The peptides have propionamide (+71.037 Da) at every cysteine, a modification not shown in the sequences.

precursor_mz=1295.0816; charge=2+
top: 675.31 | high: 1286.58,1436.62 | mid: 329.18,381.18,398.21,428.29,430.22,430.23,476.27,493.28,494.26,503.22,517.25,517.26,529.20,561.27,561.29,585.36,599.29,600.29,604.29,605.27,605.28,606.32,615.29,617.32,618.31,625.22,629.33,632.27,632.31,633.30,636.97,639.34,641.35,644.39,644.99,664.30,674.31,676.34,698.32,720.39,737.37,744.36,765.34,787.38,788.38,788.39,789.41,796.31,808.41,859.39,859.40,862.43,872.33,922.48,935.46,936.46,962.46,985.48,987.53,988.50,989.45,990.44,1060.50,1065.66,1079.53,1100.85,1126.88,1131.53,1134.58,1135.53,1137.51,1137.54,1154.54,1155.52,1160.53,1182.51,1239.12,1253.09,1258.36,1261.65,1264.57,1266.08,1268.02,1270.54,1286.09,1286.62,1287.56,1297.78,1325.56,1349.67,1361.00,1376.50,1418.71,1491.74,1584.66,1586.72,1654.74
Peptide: QVTCLQDFFGDDDVFIACGPEK
How sure: 90%
PTMs: only the fixed ones
Theoretical neutral mass: 2588.1563 Da
Precursor error: -3.0 ppm
Share of listed intensity explained: 30%
Cleavages seen: 10 of 21
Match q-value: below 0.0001
From protein: Serine/threonine-protein kinase DCLK2 (DCLK2, Q8N568)
Residues: 252-273
Residues the ladder does not order: Q1-T3, C4-Q6, G10-D11, D12-V14, G19-K22
Peak identities: 675.31 [y6]; 1286.58 [prec-NH3 2+]; 1436.62 [y13]; 935.46 [y8]; 1286.09 [prec-H2O 2+]; 329.18 [b3]; 859.40 [b7]; 744.36 [b6]; 989.45 [b8-NH3]; 1135.53 [b9-H2O]; 788.39 [y7]; 599.29 [b5-NH3]; 517.25 [internal TCLQ]; 430.23 [y4]; 1264.57 [y11]; 604.29 [y5]; 1131.53 [y10-H2O]; 1325.56 [b11]

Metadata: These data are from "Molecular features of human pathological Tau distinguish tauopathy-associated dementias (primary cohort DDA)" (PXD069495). Species sampled: Homo sapiens. The sample: material: cerebral cortex; clinical group: chronic traumatic encephalopathy; extract: sarkosyl-insoluble fraction. Protease for the digest: trypsin. The peptides were measured on timsTOF Pro.